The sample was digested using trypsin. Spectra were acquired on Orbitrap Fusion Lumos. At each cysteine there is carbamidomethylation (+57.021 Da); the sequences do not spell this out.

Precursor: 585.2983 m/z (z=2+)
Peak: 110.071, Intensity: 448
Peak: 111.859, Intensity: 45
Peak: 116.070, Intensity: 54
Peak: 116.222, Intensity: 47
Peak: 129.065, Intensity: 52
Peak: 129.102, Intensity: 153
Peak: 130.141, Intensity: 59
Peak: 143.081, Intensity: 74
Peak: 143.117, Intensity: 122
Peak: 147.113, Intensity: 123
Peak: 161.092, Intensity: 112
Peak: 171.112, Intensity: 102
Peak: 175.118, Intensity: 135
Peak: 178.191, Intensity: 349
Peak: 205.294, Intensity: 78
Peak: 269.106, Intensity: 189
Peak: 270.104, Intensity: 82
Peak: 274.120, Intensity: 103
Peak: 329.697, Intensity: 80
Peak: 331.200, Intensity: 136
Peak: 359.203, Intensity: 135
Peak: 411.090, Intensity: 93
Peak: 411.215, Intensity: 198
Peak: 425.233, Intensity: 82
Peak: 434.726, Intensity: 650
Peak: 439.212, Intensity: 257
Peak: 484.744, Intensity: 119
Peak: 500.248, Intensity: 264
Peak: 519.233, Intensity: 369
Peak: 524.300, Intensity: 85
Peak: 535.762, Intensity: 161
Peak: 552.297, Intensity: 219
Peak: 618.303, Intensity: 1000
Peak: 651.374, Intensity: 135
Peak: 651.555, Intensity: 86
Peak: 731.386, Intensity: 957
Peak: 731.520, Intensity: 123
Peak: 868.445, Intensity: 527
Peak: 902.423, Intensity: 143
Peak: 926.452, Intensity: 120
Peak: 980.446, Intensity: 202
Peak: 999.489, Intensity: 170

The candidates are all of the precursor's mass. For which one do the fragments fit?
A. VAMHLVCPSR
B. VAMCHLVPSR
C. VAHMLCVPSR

Choice A, VAMHLVCPSR. Matched b and y ions: 13 for A, 8 for B and 10 for C.

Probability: 0.99
Explained peaks: 110.07 (imm H), 143.12 (a2), 171.11 (b2), 175.12 (y1), 269.11 (int. MH), 359.20 (y3), 411.22 (a4), 434.73 (y7^2+), 439.21 (b4), 500.25 (y8^2+), 519.23 (y4), 524.30 (a5), 535.76 (y9^2+), 552.30 (b5), 618.30 (y5), 731.39 (y6), 868.45 (y7), 999.49 (y8)